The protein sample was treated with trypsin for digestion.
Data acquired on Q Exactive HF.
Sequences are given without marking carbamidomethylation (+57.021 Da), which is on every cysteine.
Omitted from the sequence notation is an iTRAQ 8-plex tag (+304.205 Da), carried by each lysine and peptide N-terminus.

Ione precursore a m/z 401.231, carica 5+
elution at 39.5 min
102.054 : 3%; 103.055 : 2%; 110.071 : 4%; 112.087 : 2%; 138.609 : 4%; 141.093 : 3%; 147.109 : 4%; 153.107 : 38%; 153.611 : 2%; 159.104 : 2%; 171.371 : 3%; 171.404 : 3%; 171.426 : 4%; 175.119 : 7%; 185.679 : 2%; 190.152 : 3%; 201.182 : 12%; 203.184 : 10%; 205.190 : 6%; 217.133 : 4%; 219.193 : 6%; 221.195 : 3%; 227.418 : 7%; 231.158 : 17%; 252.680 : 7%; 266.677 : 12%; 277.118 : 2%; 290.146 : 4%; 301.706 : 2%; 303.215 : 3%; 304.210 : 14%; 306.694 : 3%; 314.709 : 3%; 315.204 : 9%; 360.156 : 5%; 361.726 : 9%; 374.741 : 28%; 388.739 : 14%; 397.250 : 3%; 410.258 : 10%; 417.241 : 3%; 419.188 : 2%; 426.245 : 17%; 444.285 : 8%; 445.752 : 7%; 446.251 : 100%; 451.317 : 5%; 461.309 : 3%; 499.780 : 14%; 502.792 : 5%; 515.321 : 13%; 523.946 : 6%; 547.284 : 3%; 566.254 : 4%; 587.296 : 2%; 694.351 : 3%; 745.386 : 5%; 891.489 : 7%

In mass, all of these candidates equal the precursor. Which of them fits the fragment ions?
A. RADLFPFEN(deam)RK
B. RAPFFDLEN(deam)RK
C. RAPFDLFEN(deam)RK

C, i.e. RAPFDLFEN(deam)RK.

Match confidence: 0.99
Fragment assignments: 451.317 y1 | 304.210 y2++ | 361.726 y3++ | 426.245 y4++ | 499.780 y5++ | 461.309 b1 | 231.158 b1++ | 266.677 b2++ | 315.204 b3++ | 388.739 b4++ | 891.489 b5 | 446.251 b5++ | 502.792 b6++ | 417.241 y4-H2O++ | 515.321 b2-NH3 | 306.694 b3-NH3++ | 277.118 internal FE | 102.054 imm E | 112.087 imm R-NH3